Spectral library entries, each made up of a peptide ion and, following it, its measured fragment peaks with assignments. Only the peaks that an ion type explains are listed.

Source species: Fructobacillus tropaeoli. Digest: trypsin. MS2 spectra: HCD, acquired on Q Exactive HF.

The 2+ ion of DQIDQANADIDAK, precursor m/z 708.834
84.045 34 Imm-Q-NH3
84.082 15 Imm-K-NH3
86.097 163 Imm-L/I
88.040 88 a1
101.071 47 Imm-Q
129.102 41 y1-H2O
130.086 20 y1-NH3
147.112 47 y1
186.087 26 AN internal
200.139 17 y2-H2O
201.123 16 y2-NH3
216.097 69 a2
218.150 137 y2
226.082 87 b2-H2O
227.066 160 b2-NH3
229.118 29 ID internal
244.093 999 b2
301.113 22 NAD internal
315.130 30 DQA internal
333.176 132 y3
340.149 23 b3-NH3
357.175 78 b3
372.148 17 ANAD internal
446.261 88 y4
455.179 22 b4-NH3
472.202 20 b4
561.287 46 y5
600.255 14 b5
632.322 40 y6
746.369 42 y7
817.393 29 y8
Estimated probability: 99%

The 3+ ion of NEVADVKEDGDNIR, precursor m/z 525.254
72.081 999 Imm-V
84.045 63 Imm-E-H2O
84.081 203 Imm-K-NH3
86.097 52 Imm-L/I
87.056 288 a1
88.040 265 Imm-D
102.055 215 Imm-E
143.118 54 VA-CO internal
171.112 95 VA internal
175.119 102 y1
187.071 55 AD internal
201.122 35 EV-CO internal
216.098 398 a2
226.083 176 b2-H2O
228.171 92 VK internal
229.120 29 EV internal
244.092 424 b2
286.140 268 VAD internal
288.204 44 y2
326.134 36 b3-NH3
343.160 94 b3
357.210 75 VKE internal
402.246 150 y3
473.731 50 y8²⁺
523.267 55 y9²⁺
574.290 120 y5
616.306 40 y11²⁺
689.317 71 y6
818.356 36 y7
Estimated probability: 99%